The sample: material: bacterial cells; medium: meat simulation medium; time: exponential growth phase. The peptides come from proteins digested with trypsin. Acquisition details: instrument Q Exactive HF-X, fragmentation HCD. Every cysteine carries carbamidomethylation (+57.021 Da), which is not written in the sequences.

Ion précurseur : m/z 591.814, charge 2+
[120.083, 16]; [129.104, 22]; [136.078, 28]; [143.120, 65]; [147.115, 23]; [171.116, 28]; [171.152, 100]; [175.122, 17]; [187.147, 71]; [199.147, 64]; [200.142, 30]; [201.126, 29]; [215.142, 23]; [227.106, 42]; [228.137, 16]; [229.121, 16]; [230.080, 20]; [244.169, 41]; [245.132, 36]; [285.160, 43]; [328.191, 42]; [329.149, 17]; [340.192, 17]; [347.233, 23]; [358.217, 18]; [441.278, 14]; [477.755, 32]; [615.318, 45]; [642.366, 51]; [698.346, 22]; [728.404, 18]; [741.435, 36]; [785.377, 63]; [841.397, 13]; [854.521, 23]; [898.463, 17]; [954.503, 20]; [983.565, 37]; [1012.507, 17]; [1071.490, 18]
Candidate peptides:
1) GLNLSTSSFEK, probability 0.99
Molecular formula: C51H83N13O19; Intensity explained: 25%; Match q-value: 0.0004; Order not fixed by the main ion series: G1-L2, T6-E10
Matched peaks: y1 (147.115) | y6 (698.346) | y7 (785.377) | y8 (898.463) | y9 (1012.507) | b2 (171.116) | b3 (285.160) | y1-18 (129.104) | a2 (143.120) | Imm-F (120.083)